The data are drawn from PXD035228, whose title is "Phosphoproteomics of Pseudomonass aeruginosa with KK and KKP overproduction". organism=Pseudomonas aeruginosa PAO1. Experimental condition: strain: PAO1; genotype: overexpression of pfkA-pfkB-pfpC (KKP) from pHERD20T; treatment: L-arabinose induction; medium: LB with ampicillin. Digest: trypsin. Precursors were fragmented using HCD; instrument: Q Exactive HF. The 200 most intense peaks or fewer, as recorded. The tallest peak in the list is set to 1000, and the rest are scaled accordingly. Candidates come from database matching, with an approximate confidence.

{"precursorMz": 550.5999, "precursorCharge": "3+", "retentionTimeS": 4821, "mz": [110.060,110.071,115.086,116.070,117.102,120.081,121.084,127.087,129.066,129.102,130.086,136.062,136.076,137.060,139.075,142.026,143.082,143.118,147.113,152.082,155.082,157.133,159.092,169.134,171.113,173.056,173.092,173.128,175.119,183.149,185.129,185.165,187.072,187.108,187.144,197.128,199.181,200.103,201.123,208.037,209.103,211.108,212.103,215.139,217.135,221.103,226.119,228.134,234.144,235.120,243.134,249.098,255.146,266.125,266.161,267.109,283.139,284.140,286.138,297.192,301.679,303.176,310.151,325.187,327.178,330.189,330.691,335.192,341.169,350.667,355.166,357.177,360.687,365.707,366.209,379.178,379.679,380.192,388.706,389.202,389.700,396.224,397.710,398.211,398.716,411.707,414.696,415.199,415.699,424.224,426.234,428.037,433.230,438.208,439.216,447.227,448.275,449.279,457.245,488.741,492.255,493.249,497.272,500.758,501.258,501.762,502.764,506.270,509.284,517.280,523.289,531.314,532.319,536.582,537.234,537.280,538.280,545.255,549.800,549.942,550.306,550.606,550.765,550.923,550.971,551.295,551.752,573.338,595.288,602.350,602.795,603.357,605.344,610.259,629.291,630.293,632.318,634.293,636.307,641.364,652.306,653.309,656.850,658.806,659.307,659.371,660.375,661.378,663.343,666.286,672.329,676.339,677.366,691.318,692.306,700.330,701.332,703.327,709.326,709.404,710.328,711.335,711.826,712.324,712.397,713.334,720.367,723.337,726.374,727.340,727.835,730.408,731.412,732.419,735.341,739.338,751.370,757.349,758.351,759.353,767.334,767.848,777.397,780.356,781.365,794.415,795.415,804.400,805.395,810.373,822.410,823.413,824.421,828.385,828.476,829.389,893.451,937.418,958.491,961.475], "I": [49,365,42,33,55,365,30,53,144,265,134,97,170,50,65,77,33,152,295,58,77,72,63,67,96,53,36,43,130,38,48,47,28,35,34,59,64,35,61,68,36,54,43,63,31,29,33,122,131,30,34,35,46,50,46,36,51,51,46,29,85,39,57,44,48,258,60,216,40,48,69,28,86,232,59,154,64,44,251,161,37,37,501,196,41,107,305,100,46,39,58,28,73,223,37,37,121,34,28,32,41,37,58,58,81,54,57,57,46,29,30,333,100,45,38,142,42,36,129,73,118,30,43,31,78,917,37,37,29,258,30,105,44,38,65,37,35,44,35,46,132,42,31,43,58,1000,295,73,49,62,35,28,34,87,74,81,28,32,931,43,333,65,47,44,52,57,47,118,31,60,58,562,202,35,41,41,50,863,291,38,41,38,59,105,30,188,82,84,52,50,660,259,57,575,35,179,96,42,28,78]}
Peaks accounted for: 147.113 (y1); 234.144 (y2); 335.192 (y3); 448.275 (y4); 629.291 (y5); 700.330 (y6); 350.667 (y6(2+)); 757.349 (y7); 379.178 (y7(2+)); 828.385 (y8); 414.696 (y8(2+)); 173.092 (b2); 310.151 (b3); 438.208 (b4); 537.280 (b5); 652.306 (b6); 709.326 (b7); 355.166 (b7(2+)); 822.410 (b8); 411.707 (b8(2+)); 893.451 (b9); 447.227 (b9(2+)); 129.102 (y1-H2O); 130.086 (y1-NH3); 531.314 (y5-H3PO4); 266.161 (y5-H3PO4(2+)); 602.350 (y6-H3PO4); 301.679 (y6-H3PO4(2+)); 659.371 (y7-H3PO4); 739.338 (y7-H2O); 330.189 (y7-H3PO4(2+)); 730.408 (y8-H3PO4); 810.373 (y8-H2O); 365.707 (y8-H3PO4(2+)); 155.082 (b2-H2O); 634.293 (b6-H2O); 691.318 (b7-H2O); 692.306 (b7-NH3); 804.400 (b8-H2O); 509.284 (a5); 794.415 (a8); 129.066 (int(AG)); 143.118 (int(GL-CO)); 157.133 (int(LA-CO)); 171.113 (int(GL)); 173.056 (int(DG)); 185.129 (int(LA)); 187.144 (int(LT-CO)); 197.128 (int(LT-H2O)); 200.103 (int(AGA)); 215.139 (int(LT)); 228.134 (int(QV)); 266.125 (int(HQ)); 286.138 (int(DGL)); 357.177 (int(DGLA)); 110.071 (imm H); 330.691 (y7-H3PO4(2+)+i); 366.209 (y8-H3PO4(2+)+i); 379.679 (y7(2+)+i); 415.199 (y8(2+)+i); 415.699 (y8(2+)+2i); 449.279 (y4+i); 532.319 (y5-H3PO4+i); 538.280 (b5+i); 603.357 (y6-H3PO4+i); 630.293 (y5+i); 653.309 (b6+i); 660.375 (y7-H3PO4+i); 661.378 (y7-H3PO4+2i); 701.332 (y6+i); 710.328 (b7+i); 711.335 (b7+2i); 731.412 (y8-H3PO4+i); 732.419 (y8-H3PO4+2i); 758.351 (y7+i); 759.353 (y7+2i); 795.415 (a8+i); 823.413 (b8+i); 824.421 (b8+2i); 829.389 (y8+i)
Peptide call: ATHQVDGLAGAT[Phospho]LTSK
P(correct): 99%
Chemical formula: C66H113N20O27P | Error: -2.6 ppm | Intensity explained: 62% | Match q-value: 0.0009 | Protein's organism: Pseudomonas aeruginosa | Observed mass: 1648.778 Da | Residues the ladder does not order: A1-T2